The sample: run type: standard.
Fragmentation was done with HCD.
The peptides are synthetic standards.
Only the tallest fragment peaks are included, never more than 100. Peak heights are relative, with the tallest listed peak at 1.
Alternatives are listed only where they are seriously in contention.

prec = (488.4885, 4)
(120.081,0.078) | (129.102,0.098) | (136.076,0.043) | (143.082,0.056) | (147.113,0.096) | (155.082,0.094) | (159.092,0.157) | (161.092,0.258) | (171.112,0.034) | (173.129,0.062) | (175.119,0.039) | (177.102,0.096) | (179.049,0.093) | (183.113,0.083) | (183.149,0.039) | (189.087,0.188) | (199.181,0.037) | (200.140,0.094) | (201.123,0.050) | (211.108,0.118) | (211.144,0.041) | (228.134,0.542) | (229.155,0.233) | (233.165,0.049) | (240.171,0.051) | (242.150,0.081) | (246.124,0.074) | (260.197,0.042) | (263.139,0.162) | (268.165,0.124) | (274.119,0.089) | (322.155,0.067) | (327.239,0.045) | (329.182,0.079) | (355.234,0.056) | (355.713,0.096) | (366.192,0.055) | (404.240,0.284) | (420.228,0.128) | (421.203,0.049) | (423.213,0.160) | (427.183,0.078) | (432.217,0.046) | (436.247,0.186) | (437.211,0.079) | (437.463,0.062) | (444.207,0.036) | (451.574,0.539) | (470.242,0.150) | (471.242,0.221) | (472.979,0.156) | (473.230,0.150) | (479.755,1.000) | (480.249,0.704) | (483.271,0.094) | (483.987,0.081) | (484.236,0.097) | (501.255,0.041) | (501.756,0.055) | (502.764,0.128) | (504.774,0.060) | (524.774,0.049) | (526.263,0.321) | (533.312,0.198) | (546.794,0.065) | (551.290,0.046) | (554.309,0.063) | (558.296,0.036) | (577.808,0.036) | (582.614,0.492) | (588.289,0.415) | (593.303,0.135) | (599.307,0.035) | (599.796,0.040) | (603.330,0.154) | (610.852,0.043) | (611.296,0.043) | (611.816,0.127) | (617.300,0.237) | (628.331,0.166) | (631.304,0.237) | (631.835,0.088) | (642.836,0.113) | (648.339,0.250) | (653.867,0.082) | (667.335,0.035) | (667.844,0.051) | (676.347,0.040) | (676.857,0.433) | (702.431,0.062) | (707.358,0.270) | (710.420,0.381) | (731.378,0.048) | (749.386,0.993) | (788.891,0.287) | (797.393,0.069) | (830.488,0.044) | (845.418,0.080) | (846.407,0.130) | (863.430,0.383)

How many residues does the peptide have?
Its length is 15 residues.

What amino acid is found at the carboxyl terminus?
The residue is arginine (R).

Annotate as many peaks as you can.
175.119 = y1 | 524.774 = y8^2+ | 593.303 = y9^2+ | 642.836 = y10^2+ | 707.358 = y11^2+ | 788.891 = y12^2+ | 526.263 = y12^3+ | 588.289 = y13^3+ | 617.300 = y14^3+ | 189.087 = b2 | 436.247 = y7-17^2+ | 161.092 = a2 | 483.987 = p-18^4+ | 484.236 = p-17^4+ | 136.076 = Imm-Y | 159.092 = Imm-W

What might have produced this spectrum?
1. TSWYEVHC[Carbamidomethyl]IC[Carbamidomethyl]KNVVR (confidence 0.99)

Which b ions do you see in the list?
b2.